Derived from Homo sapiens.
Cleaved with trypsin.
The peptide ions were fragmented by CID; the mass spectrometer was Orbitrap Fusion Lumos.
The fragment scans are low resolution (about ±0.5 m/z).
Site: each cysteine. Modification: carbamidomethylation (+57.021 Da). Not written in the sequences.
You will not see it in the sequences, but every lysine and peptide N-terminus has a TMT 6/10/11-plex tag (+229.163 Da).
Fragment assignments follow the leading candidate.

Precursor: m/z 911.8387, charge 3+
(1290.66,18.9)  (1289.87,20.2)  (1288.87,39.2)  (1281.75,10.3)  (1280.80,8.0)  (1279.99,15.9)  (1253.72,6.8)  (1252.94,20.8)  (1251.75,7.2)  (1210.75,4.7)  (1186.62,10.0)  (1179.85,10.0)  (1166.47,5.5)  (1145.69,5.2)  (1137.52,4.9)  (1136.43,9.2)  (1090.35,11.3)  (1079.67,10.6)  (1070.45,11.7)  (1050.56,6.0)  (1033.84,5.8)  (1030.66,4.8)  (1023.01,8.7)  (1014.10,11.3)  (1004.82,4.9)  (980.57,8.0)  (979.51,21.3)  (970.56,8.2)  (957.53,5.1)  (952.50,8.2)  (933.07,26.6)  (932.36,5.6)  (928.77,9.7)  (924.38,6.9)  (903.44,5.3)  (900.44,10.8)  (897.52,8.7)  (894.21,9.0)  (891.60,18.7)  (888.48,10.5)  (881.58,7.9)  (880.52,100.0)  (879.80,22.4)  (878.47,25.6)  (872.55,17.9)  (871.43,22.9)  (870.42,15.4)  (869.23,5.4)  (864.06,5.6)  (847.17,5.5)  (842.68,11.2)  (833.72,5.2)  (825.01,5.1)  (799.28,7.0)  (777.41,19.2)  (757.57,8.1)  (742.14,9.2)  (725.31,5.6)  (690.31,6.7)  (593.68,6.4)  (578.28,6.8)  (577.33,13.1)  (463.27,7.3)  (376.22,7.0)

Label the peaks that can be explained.
y1 +K (376.22); y2 +S (463.27); y3 +N (577.33); y4 +L (690.31); y5 +S (777.41); y6 +T (878.47); y7 +T (979.51); y8 +A (1050.56); y10 +NS (1251.75); y18^2 (1090.35); b6 (870.42); b11^2 (742.14); b13^2 +NS (842.68); b15^2 +AT (928.77); b17^2 +TS (1023.01); b19^2 +LN (1136.43); b20^2 +S (1179.85); y19-H2O^2 (1145.69); y7+i (980.57)

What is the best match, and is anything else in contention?
PVELSDRETLLNSATTSLNSK
Assignment confidence: almost certain, 99%

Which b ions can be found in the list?
b6, b11, b13, b15, b17, b19 and b20.

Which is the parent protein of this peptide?
T-complex protein 1 subunit delta (CCT4, P50991), residues 154 to 174.

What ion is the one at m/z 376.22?
You are looking at y1 at m/z 376.22, which corresponds to the last residue (K), charge 1+.

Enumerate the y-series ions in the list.
y1, y2, y3, y4, y5, y6, y7, y8, y10 and y18.